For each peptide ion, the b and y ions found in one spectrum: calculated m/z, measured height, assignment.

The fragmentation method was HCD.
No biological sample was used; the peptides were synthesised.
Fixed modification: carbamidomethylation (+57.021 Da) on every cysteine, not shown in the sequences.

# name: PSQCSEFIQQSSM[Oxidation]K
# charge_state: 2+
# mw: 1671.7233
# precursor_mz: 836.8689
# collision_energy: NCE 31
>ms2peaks
- [147.113,58.5] y1
- [185.092,36.9] b2
- [294.148,46.3] y2
- [313.151,65.8] b3
- [381.180,51.7] y3
- [468.212,100.0] y4
- [473.181,34.0] b4
- [492.745,2.8] y8++
- [596.271,54.5] y5
- [724.329,60.0] y6
- [984.482,33.7] y8
- [1113.525,6.9] y9
- [1200.557,29.5] y10
- [1205.526,5.5] b10

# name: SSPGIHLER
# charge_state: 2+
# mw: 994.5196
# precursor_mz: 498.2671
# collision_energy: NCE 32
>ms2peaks
- [175.071,14.1] b2
- [175.119,21.4] y1
- [277.656,7.3] y4++
- [304.162,3.6] y2
- [329.146,6.0] b4
- [334.198,5.1] y5++
- [362.709,5.7] y6++
- [411.235,100.0] y7++
- [417.246,8.5] y3
- [442.230,0.8] b5
- [454.751,6.6] y8++
- [554.305,26.0] y4
- [579.289,1.9] b6
- [667.389,4.8] y5
- [692.373,0.4] b7
- [724.410,15.3] y6
- [821.463,23.1] y7

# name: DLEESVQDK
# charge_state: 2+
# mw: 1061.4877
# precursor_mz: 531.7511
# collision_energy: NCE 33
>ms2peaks
- [147.113,21.2] y1
- [229.118,62.1] b2
- [262.140,23.9] y2
- [288.653,1.9] y5++
- [358.161,8.0] b3
- [390.198,28.4] y3
- [474.238,1.6] y8++
- [487.203,3.0] b4
- [489.267,18.3] y4
- [576.299,56.3] y5
- [705.341,66.8] y6
- [801.362,2.0] b7
- [834.384,100.0] y7

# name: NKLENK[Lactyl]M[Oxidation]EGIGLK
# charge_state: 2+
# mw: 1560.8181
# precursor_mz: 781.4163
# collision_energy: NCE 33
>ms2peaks
- [147.113,100.0] y1
- [243.145,63.3] b2
- [260.197,35.1] y2
- [317.218,65.3] y3
- [356.229,65.6] b3
- [485.272,48.3] b4
- [487.324,21.2] y5
- [616.366,29.1] y6
- [724.395,36.7] y12++
- [963.518,28.5] y8
- [1077.561,29.1] y9
- [1206.604,73.5] y10
- [1319.688,78.8] y11